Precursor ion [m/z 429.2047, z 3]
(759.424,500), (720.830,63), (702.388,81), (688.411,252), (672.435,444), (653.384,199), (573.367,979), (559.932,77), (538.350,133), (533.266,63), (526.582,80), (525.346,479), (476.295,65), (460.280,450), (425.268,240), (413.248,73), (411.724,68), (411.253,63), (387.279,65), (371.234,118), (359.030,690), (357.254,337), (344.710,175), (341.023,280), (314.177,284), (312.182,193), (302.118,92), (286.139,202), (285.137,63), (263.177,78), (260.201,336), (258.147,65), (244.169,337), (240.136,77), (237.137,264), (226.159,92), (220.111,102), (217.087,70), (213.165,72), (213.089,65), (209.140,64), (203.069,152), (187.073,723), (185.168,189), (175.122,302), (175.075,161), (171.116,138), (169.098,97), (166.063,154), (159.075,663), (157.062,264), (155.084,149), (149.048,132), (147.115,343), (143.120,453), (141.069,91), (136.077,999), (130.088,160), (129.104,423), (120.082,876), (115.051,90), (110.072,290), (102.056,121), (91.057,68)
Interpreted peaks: 175.122 [y1] | 312.182 [y2] | 425.268 [y3] | 538.350 [y4] | 653.384 [y5] | 203.069 [b2] | 411.724 [y6-17^2+] | 533.266 [y8-18^2+] | 175.075 [a2] | 102.056 [E immonium] | 110.072 [H immonium]
Call: SDEDWDIIHR (fairly confident, 90%)
Molecular formula: C55H80N16O20 | Calculated mass: 1284.5735 Da | Precursor error: +14.6 ppm | Matched intensity: 12% | Bonds covered: 6 of 9 | Protein: Peroxisomal multifunctional enzyme type 2 (HSD17B4, P51659) | Measured neutral mass: 1284.592 Da | Peptide ends: one end was not made by the enzyme

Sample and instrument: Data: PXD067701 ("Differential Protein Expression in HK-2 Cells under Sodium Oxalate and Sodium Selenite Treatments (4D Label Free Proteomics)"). Source organism: Homo sapiens. Sample conditions: strain: HK-2; material: cells. Cleavage enzyme: trypsin. Spectra were recorded on Q Exactive using HCD fragmentation.